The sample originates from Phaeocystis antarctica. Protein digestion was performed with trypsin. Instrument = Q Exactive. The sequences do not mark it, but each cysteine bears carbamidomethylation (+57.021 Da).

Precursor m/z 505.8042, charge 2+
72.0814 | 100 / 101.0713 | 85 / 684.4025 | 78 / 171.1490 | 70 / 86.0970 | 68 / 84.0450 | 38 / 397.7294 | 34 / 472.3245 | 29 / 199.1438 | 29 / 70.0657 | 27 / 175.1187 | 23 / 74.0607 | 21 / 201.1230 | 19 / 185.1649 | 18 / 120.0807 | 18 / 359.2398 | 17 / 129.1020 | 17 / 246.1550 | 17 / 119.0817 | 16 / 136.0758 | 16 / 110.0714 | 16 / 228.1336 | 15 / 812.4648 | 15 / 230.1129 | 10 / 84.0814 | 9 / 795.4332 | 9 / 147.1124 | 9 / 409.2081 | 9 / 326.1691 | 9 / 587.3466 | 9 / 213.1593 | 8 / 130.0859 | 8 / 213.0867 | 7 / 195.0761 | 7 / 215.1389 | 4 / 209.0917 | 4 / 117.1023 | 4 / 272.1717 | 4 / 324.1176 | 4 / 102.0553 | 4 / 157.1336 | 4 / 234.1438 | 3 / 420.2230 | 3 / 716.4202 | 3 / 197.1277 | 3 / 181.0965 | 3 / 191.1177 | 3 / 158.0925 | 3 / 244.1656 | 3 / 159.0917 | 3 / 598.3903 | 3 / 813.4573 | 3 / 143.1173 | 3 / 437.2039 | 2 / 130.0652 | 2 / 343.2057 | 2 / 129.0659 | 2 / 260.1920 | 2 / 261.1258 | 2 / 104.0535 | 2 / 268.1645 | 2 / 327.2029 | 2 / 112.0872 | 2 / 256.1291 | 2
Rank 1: VVQPDIIAR - 0.99
Mods: none
Intensity explained: 71%
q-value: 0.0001
Protein: 15-cis-phytoene desaturase, chloroplastic/chromoplastic (PANT1444_LOCUS20777, A0A7S0NFU5)
Protein positions: 424-432
Observed mass: 1009.594 Da
Peaks accounted for: 72.0814: immonium V; 101.0713: immonium Q; 684.4025: y6; 171.1490: a2; 86.0970: immonium L/I; 84.0450: immonium Q-NH3; 397.7294: y7-H2O²⁺; 472.3245: y4; 199.1438: b2; 70.0657: immonium P; 175.1187: y1; 359.2398: y3; 246.1550: y2; 228.1336: VQ internal; 812.4648: y7; 795.4332: y7-NH3; 326.1691: PDI internal; 587.3466: y5; 213.0867: PD internal; 158.0925: y1-NH3; 327.2029: b3; 112.0872: immonium R-NH3